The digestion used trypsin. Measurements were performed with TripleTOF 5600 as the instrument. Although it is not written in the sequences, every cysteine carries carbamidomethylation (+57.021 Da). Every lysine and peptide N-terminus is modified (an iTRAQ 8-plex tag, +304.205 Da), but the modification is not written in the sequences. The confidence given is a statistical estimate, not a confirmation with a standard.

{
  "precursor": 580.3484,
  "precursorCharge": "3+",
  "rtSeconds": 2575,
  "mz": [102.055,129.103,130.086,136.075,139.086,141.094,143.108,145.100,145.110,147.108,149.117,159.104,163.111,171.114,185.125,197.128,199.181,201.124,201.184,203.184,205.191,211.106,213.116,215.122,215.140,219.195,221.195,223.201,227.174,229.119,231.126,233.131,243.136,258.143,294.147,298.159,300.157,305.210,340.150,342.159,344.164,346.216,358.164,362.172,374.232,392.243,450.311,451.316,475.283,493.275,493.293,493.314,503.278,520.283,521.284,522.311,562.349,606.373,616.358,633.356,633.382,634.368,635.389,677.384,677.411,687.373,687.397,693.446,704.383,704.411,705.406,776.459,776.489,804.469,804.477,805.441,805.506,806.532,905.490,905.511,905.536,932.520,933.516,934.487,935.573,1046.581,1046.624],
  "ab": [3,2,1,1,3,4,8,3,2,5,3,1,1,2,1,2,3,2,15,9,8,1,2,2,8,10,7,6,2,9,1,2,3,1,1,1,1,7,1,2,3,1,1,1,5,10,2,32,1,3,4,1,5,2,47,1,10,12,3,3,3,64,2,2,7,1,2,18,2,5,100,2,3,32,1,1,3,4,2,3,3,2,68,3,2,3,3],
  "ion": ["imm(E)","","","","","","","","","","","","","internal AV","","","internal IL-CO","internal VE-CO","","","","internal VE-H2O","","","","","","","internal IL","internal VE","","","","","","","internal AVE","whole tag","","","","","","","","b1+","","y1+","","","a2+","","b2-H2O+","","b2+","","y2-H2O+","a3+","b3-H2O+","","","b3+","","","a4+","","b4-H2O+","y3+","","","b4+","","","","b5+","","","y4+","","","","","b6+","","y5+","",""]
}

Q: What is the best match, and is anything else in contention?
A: SELAVEILEK
Assignment confidence: 99%
Alternatives: none close

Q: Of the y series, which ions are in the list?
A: y1, y3, y4 and y5.

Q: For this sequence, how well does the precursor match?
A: m/z calculated: 580.3519. Resulting error: -6.0 ppm.